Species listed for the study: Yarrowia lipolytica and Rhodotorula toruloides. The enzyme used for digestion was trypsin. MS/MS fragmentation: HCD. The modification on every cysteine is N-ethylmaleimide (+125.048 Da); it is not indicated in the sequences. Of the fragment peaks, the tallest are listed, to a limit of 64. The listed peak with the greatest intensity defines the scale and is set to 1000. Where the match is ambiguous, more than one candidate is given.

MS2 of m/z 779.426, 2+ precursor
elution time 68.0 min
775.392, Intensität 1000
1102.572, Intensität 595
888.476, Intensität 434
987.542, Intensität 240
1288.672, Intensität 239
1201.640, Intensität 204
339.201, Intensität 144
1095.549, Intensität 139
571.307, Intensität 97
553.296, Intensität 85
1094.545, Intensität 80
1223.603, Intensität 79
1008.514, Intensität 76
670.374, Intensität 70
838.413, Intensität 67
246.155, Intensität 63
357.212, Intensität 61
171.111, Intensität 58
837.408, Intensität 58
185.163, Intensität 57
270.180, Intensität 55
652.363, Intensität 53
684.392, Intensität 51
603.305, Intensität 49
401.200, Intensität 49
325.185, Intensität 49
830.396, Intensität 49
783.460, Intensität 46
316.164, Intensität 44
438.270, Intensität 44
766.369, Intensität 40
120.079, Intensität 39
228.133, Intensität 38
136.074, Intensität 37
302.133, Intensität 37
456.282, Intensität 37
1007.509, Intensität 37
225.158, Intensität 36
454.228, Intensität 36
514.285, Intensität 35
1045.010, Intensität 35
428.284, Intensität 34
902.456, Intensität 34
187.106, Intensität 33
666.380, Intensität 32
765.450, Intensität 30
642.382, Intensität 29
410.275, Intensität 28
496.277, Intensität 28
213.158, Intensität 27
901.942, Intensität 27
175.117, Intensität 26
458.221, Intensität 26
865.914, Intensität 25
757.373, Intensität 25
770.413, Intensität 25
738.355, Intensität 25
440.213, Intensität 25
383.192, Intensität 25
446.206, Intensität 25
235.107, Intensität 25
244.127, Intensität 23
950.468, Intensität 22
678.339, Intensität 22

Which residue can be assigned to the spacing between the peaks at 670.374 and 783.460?
The gap equals 113.086 and corresponds to leucine or isoleucine (L/I), which has a residue mass of 113.084.

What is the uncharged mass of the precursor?
First m/z − 1.00728, then × 2: 1556.837 Da.

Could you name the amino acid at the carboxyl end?
R = arginine.

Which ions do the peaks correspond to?
175.12 = y1; 678.34 = y6; 775.39 = y7; 888.48 = y8; 987.54 = y9; 1102.57 = y10; 1201.64 = y11; 1288.67 = y12; 171.11 = b2; 270.18 = b3; 357.21 = b4; 456.28 = b5; 571.31 = b6; 670.37 = b7; 783.46 = b8; 339.20 = b4-H2O; 438.27 = b5-H2O; 553.30 = b6-H2O; 652.36 = b7-H2O; 765.45 = b8-H2O; 428.28 = a5; 642.38 = a7; 770.41 = parent-H2O^2+; 185.16 = int VL-CO; 187.11 = int VS; 213.16 = int VL; 244.13 = int GVS; 302.13 = int SVD; 401.20 = int VSVD

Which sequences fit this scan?
* IGVSVDVLPSSEISR - very strong

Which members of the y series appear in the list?
y1, y6, y7, y8, y9, y10, y11 and y12.

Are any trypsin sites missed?
Count: 0.